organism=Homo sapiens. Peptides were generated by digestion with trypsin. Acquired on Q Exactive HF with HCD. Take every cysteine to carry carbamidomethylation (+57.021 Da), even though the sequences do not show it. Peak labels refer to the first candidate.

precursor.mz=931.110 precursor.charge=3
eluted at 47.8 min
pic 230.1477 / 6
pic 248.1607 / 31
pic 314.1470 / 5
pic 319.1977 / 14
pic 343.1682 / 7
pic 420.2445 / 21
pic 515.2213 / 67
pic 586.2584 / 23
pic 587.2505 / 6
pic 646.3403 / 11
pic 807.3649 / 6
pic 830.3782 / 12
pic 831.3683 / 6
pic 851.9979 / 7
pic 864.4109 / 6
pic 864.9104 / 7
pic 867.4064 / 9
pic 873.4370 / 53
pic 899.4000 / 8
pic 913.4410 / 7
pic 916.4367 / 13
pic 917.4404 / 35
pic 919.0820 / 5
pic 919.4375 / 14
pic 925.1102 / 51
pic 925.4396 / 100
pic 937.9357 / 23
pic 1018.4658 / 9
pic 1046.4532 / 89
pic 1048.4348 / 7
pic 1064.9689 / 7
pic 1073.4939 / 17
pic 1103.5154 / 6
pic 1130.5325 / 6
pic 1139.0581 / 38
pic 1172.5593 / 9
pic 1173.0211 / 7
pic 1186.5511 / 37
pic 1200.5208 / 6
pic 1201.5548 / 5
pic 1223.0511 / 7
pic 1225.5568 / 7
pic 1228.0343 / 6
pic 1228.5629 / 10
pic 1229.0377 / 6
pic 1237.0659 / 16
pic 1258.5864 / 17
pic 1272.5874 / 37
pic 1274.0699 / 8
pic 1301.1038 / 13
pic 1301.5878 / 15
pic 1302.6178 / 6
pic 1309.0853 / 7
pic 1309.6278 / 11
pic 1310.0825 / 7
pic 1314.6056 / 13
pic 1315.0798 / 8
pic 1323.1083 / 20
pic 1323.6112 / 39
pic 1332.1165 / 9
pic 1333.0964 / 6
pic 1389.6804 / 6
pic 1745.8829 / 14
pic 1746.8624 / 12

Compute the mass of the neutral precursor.
Neutral mass: 2790.308 Da; formula: (m/z − 1.00728) × 3.

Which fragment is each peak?
248.1607: y2 +TK
319.1977: y3 +A
420.2445: y4 +T
646.3403: y6 +PE
1745.8829: y17
873.4370: y17(2+)
1139.0581: y22(2+)
343.1682: b3 +RGE
515.2213: b5 +GD
586.2584: b6 +A
830.3782: b8 +PF
1046.4532: b10 +SE
1200.5208: b12 +PG
1301.5878: b13 +T
937.9357: b18(2+)
1073.4939: b21(2+) +PSS
1186.5511: b23(2+) +PE
1237.0659: b24(2+) +T
1272.5874: b25(2+) +A
1323.1083: b26(2+) +T
230.1477: y2-18
1130.5325: y22-17(2+)
899.4000: b9-18
1064.9689: b21-17(2+)
1228.5629: b24-17(2+)
1314.6056: b26-17(2+)
1018.4658: a10
925.1102: precursor-18(3+)
925.4396: precursor-17(3+)
1323.6112: b26(2+) iso1

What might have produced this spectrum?
RGEGDAPFSEPGTTSTQRPSSPETATK (prob. 99%)

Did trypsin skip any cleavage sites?
1 missed: after R1.

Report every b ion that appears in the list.
b3, b5, b6, b8, b10, b12, b13, b18, b21, b23, b24, b25 and b26.